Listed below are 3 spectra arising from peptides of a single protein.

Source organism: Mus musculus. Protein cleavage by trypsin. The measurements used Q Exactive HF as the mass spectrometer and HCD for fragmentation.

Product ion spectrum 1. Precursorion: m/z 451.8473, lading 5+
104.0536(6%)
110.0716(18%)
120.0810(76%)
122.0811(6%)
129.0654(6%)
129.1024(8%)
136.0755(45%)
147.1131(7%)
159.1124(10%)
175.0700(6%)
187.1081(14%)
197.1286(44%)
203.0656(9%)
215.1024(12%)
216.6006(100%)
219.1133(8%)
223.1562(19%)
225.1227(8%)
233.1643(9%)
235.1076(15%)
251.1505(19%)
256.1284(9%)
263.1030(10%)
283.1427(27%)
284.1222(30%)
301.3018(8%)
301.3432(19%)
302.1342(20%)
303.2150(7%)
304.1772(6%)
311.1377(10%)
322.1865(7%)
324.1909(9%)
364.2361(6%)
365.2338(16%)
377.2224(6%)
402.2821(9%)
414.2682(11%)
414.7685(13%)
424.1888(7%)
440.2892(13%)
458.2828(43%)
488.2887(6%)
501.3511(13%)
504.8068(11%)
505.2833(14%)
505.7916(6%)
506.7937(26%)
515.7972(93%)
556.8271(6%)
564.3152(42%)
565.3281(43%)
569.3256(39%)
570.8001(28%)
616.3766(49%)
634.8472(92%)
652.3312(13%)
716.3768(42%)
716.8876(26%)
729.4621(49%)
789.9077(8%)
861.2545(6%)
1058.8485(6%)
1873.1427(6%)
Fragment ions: Imm-M = 104.0536 | Imm-H = 110.0716 | Imm-F = 120.0810 | y1-H2O = 129.1024 | Imm-Y = 136.0755 | y1 = 147.1131 | a2 = 223.1562 | b2 = 251.1505 | y2 = 303.2150 | b3-H2O = 304.1772 | b3 = 322.1865 | y3 = 402.2821 | y7++ = 440.2892 | y8++ = 504.8068 | b5 = 564.3152 | y9++ = 569.3256 | y10++ = 634.8472 | y11++ = 716.3768 | y12++ = 789.9077
Top candidate: HIAELIFYMEELRAHVRK - high, 99%

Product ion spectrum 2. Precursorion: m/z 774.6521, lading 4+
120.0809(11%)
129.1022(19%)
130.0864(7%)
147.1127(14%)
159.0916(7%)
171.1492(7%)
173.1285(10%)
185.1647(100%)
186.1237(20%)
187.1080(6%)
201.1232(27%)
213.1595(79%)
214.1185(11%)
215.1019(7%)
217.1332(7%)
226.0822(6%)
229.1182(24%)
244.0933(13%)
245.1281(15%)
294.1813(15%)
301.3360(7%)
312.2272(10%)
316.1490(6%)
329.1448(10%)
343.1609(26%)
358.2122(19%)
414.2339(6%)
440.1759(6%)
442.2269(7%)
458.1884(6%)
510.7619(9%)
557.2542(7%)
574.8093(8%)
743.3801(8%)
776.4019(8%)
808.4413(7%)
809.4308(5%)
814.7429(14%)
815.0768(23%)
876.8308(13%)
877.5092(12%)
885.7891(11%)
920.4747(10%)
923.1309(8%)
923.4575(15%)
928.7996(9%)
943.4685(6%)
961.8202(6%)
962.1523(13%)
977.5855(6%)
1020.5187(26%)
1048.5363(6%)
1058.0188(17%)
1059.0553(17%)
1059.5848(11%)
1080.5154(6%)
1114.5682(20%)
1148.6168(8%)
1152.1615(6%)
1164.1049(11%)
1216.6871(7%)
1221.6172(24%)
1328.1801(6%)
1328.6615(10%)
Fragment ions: Imm-F = 120.0809 | y1-H2O = 129.1022 | y1-NH3 = 130.0864 | y1 = 147.1127 | a2 = 185.1647 | int. NV-CO = 186.1237 | int. VD-CO = 187.1080 | int. VE-CO = 201.1232 | b2 = 213.1595 | int. NV = 214.1185 | int. VD = 215.1019 | int. EN-H2O = 226.0822 | int. VE = 229.1182 | int. EN = 244.0933 | y2 = 294.1813 | b3 = 312.2272 | int. NVD = 329.1448 | int. VEN = 343.1609 | int. VVEN = 442.2269 | int. ENVD = 458.1884 | y9++ = 510.7619 | y10++ = 574.8093 | y19+++ = 743.3801 | y20+++ = 776.4019 | y7 = 808.4413 | y21+++ = 814.7429 | y21+++ 13C = 815.0768 | y23+++ = 885.7891 | y8 = 923.4575 | y24+++ = 928.7996 | y16++ = 943.4685 | y25+++ = 961.8202 | y25+++ 13C = 962.1523 | y9 = 1020.5187 | y18++ = 1058.0188 | y19++ = 1114.5682 | y10 = 1148.6168 | y20++ = 1164.1049 | y21++ = 1221.6172 | y23++ = 1328.1801
Top candidate: LVVENVDVLTQMRTSFDKPDQMAALFK - high, 99%

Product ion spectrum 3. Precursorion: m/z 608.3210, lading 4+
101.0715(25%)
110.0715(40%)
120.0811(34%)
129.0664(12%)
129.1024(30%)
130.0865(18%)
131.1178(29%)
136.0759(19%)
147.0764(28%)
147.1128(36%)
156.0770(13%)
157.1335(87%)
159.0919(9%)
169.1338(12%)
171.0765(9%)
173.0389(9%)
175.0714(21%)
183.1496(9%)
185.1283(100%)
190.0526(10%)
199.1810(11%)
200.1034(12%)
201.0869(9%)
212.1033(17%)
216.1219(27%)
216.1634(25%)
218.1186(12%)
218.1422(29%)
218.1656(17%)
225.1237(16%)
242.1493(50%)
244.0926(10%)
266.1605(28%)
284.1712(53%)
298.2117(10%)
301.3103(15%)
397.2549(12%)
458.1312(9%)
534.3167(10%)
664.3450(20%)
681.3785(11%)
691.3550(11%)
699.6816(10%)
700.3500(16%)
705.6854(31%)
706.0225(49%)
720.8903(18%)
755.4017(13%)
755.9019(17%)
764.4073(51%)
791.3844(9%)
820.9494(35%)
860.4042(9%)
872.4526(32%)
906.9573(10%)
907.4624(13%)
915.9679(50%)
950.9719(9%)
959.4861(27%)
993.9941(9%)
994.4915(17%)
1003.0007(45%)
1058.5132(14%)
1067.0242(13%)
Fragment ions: Imm-Q = 101.0715 | Imm-H = 110.0715 | Imm-F = 120.0811 | y1-H2O = 129.1024 | y1-NH3 = 130.0865 | int. SS-CO = 147.0764 | y1 = 147.1128 | a2 = 157.1335 | int. SS = 175.0714 | b2 = 185.1283 | int. LQ = 242.1493 | y2-H2O = 266.1605 | y2 = 284.1712 | b3 = 298.2117 | y3 = 397.2549 | y4 = 534.3167 | y10++ = 664.3450 | y5 = 681.3785 | y11++ = 720.8903 | y12-H2O++ = 755.4017 | y12-H2O++ 13C = 755.9019 | y12++ = 764.4073 | y13++ = 820.9494 | y14++ = 872.4526 | y15-H2O++ = 906.9573 | y15-NH3++ = 907.4624 | y15++ = 915.9679 | y16-NH3++ = 950.9719 | y16++ = 959.4861 | y17-H2O++ = 993.9941 | y17-NH3++ = 994.4915 | y17++ = 1003.0007 | y18-NH3++ = 1058.5132 | y18++ = 1067.0242
Top candidate: LALQSSSCLSLFRDEVFHIHK - high, 99%

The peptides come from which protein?
Nck-associated protein 1 (Nckap1, P28660).

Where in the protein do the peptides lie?
LALQSSSCLSLFRDEVFHIHK (285-305), HIAELIFYMEELRAHVRK (404-421), LVVENVDVLTQMRTSFDKPDQMAALFK (869-895).

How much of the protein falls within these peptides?
They account for 66 of the protein's 1128 residues (6%).